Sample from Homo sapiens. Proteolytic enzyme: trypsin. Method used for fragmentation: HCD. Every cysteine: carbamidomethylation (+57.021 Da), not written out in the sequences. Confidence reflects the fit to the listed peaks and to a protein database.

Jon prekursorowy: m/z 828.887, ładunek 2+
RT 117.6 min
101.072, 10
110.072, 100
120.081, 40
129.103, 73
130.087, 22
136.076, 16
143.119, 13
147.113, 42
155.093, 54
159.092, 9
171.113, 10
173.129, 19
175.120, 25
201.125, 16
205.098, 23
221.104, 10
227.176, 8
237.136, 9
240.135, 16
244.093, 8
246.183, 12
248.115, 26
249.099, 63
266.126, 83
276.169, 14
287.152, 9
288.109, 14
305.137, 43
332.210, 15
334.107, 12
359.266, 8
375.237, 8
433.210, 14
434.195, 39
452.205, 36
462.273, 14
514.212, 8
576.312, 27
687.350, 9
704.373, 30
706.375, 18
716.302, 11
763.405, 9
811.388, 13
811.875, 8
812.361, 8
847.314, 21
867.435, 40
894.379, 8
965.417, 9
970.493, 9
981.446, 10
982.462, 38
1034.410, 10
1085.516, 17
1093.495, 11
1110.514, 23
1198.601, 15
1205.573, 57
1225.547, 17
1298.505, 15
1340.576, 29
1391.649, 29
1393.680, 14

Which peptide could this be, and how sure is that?
#1 HQWPSEEASMDLVK (highly likely, 90%)

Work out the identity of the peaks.
mz,ion
101.072,imm Q
110.072,imm H
129.103,y1-H2O
130.087,y1-NH3
147.113,y1
159.092,imm W
246.183,y2
248.115,b2-H2O
249.099,b2-NH3
266.126,b2
334.107,int. SMD
359.266,y3
434.195,b3-H2O
452.205,b3
763.405,y7
894.379,b7
965.417,b8
1205.573,y11
1298.505,b11
1391.649,y12

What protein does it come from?
Actin filament-associated protein 1 (AFAP1, Q8N556), residues 139 to 152.

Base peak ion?
The m/z 110.072 peak is imm H, meaning the immonium ion of histidine.

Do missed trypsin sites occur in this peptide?
None were missed.

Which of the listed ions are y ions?
y1, y2, y3, y7, y11 and y12.